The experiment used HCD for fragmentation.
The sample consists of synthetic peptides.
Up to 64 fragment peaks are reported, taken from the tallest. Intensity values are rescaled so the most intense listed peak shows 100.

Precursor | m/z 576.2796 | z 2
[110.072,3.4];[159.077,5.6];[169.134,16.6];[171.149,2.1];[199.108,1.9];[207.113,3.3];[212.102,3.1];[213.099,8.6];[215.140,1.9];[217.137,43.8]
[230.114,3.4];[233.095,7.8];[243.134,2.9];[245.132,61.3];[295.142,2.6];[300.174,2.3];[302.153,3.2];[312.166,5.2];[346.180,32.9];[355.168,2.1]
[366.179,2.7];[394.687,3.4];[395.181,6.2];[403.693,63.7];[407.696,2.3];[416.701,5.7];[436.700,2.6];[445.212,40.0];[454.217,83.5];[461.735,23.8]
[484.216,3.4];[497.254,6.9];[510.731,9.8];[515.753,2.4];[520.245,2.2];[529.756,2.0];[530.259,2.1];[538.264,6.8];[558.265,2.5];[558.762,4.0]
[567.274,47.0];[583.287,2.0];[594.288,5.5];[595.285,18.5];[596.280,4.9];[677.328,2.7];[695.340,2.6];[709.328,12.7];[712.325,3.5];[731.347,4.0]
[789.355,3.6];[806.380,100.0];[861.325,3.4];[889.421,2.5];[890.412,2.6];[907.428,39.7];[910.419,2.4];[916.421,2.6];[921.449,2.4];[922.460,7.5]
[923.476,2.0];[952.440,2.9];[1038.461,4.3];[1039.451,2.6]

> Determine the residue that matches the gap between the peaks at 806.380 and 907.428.
They sit 101.048 apart, and that matches threonine (T) (residue mass 101.048).

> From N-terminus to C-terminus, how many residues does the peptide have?
11 amino acid residues.

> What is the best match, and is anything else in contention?
LMTPNGPEVHG - very high

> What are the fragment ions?
110.072 = imm. H, 199.108 = TP internal, 212.102 = PN internal, 213.099 = y(2), 217.137 = a(2), 233.095 = MT internal, 245.132 = b(2), 312.166 = y(3), 346.180 = b(3), 355.168 = y(7) 2+, 366.179 = EVH internal, 394.687 = y(8)-H2O 2+, 395.181 = y(8)-NH3 2+, 403.693 = y(8) 2+, 445.212 = y(9)-H2O 2+, 454.217 = y(9) 2+, 510.731 = y(10)-H2O 2+, 529.756 = b(10)-H2O 2+, 530.259 = b(10)-H2O 2+ iso1, 538.264 = y(5), 567.274 = p-H2O 2+, 594.288 = PNGPEV internal, 595.285 = y(6), 709.328 = y(7), 789.355 = y(8)-NH3, 806.380 = y(8), 889.421 = y(9)-H2O, 907.428 = y(9), 921.449 = b(9)-H2O, 1038.461 = y(10)

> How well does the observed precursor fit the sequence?
Expected m/z 576.2793; deviation +0.5 ppm.

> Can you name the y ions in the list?
y2, y3, y5, y6, y7, y8, y9 and y10.

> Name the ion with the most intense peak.
The peak at m/z 806.380 comes from y(8), that is, the last 8 residues (PNGPEVHG), charge 1+.